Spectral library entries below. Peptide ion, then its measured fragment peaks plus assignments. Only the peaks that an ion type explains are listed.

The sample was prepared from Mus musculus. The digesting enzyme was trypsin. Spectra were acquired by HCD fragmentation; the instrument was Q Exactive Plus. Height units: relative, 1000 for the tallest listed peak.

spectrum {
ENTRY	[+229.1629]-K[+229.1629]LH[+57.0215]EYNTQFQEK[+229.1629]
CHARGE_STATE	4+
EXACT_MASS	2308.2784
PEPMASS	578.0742
101.071 (203) "immonium Q";
120.081 (1000) "immonium F";
136.075 (149) "immonium Y";
230.169 (337) "whole tag";
298.868 (465) "b(3)+++";
308.186 (154) "y(3)-H2O++";
341.882 (310) "b(4)+++";
350.759 (144) "b(2)++";
376.274 (587) "y(1)";
396.236 (198) "b(5)+++";
434.251 (342) "b(6)+++";
447.798 (289) "b(3)++";
467.934 (186) "b(7)+++";
487.306 (111) "y(2)-H2O";
505.316 (746) "y(2)";
512.320 (559) "b(4)++";
593.851 (268) "b(5)++";
616.348 (321) "y(3)-NH3";
633.375 (342) "y(3)";
650.872 (597) "b(6)++";
692.390 (278) "b(7)-H2O++";
701.397 (164) "b(7)++";
765.424 (230) "b(8)++";
780.442 (256) "y(4)"
}
Probability correct: 90%